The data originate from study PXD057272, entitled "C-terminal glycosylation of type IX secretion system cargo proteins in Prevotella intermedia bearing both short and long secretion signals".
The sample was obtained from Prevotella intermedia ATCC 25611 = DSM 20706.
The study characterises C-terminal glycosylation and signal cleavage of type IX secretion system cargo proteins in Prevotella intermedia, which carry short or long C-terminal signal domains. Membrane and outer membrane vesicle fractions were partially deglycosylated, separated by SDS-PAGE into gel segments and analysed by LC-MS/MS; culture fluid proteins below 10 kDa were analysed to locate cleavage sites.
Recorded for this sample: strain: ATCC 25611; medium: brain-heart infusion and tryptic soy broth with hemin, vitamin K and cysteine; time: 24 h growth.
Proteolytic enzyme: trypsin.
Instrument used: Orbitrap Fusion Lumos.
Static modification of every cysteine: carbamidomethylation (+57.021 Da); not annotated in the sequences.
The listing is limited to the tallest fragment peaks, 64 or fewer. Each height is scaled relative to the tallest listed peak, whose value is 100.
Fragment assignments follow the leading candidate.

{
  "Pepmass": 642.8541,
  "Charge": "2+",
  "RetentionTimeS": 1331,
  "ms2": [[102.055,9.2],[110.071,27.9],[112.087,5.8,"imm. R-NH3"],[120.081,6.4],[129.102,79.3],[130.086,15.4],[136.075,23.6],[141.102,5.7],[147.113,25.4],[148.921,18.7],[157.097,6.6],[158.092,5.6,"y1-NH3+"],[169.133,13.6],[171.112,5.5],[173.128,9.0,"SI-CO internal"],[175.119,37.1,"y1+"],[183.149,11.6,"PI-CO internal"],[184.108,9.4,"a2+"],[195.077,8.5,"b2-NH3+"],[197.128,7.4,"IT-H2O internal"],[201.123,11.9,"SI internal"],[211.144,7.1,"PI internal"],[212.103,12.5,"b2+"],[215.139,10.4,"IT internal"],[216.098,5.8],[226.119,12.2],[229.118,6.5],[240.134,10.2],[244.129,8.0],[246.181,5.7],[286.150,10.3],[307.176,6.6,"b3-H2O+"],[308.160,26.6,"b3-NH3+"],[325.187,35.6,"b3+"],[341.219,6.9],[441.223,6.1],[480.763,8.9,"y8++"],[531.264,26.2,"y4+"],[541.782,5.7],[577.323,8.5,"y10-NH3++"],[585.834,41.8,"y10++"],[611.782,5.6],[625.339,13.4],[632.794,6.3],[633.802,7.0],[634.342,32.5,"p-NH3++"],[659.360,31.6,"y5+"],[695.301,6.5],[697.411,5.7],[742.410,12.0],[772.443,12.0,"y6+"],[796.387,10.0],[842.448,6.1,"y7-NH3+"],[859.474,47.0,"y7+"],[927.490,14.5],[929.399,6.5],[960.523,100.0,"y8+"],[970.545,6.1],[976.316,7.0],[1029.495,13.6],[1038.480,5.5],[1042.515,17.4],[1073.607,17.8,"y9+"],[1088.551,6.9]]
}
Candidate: NPITSIKNQNR, 99%
Modifications: none
Chemical formula: C53H93N19O18
Precursor error: -0.7 ppm
Bond coverage: 8 of 10
Precursor neutral mass: 1283.694 Da
Stretches of unproven order: N8-N10